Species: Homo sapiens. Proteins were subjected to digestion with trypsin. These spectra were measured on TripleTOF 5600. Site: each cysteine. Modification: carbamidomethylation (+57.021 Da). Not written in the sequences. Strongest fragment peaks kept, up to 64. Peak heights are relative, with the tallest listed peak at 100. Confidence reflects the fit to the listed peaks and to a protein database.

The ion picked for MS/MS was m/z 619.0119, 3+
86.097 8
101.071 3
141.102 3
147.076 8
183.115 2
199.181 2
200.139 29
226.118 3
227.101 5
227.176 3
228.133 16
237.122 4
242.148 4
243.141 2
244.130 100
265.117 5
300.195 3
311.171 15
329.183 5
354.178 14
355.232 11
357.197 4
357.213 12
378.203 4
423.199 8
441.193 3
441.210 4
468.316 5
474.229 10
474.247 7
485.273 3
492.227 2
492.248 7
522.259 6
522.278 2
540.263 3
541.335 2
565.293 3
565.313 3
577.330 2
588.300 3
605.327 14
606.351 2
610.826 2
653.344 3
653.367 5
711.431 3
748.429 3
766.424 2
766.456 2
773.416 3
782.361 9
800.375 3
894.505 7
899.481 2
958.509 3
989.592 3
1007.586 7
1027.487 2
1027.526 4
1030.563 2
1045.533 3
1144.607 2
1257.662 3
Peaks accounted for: 147.076 -> y1, 244.130 -> y2, 357.213 -> y3, 485.273 -> y4, 711.431 -> y6, 228.133 -> b2, 329.183 -> b3, 492.248 -> b4, 605.327 -> b5, 773.416 -> b7, 958.509 -> b9, 1045.533 -> b10, 1144.607 -> b11, 1257.662 -> b12, 226.118 -> y2-H2O, 227.101 -> y2-NH3, 1007.586 -> y9-H2O, 311.171 -> b3-H2O, 474.229 -> b4-H2O, 588.300 -> b5-NH3, 1027.526 -> b10-H2O, 200.139 -> a2, 199.181 -> internal LL-CO, 227.176 -> internal LL, 237.122 -> internal TY-CO, 242.148 -> internal LQ, 265.117 -> internal TY, 354.178 -> internal PAGQ, 355.232 -> internal LLQ, 378.203 -> internal ITY, 441.210 -> internal PAGQS, 468.316 -> internal LLQL, 86.097 -> immonium L/I, 101.071 -> immonium Q
ID: NITYLPAGQSVLLQLPQ, probability 0.99
Modifications: none
Formula: C85H139N21O25
Intensity explained: 76%
Bonds covered: 13 of 16
Observed mass: 1854.014 Da
Residues the ladder does not order: N1-I2, P6-A7, G8-Q9